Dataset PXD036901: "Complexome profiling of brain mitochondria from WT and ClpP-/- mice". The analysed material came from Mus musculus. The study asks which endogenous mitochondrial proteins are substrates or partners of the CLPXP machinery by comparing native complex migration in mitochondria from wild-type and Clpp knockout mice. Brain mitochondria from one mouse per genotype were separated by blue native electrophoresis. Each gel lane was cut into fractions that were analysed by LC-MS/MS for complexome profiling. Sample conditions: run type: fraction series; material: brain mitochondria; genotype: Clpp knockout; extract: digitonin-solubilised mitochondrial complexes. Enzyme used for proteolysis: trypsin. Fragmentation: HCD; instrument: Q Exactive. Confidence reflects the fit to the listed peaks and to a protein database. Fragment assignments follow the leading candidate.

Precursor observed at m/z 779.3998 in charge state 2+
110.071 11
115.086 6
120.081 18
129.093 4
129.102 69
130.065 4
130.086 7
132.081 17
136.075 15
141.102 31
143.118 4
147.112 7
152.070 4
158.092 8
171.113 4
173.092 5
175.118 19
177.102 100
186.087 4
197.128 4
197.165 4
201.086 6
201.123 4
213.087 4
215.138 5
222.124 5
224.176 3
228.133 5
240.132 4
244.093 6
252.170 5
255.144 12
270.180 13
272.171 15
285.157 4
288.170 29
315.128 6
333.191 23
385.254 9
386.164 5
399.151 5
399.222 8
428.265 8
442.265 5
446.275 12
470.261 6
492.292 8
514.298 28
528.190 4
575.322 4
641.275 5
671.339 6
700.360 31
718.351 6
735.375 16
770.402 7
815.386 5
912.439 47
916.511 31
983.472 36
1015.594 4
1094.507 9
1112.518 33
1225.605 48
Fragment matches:
- 175.12: y1
- 272.17: y2
- 385.25: y3
- 514.30: y4
- 700.36: y6
- 815.39: y7
- 912.44: y8
- 983.47: y9
- 1112.52: y10
- 1225.61: y11
- 333.19: b2
- 446.28: b3
- 575.32: b4
- 158.09: y1-NH3
- 255.14: y2-NH3
- 1094.51: y10-H2O
- 428.27: b3-H2O
- 177.10: a1
- 173.09: internal-EA-CO
- 201.09: internal-EA
- 213.09: internal-PD
- 399.15: internal-PDAD
- 442.27: internal-KLEA
- 528.19: internal-PDADE
- 641.28: internal-PDADEL
- 120.08: immonium F
Possible sequences:
1. [Carbamidomethyl]-FKLEAPDADELPR: 60%
2. FK[Carbamidomethyl]LEAPDADELPR: 15%
Neutral mass: 1556.785 Da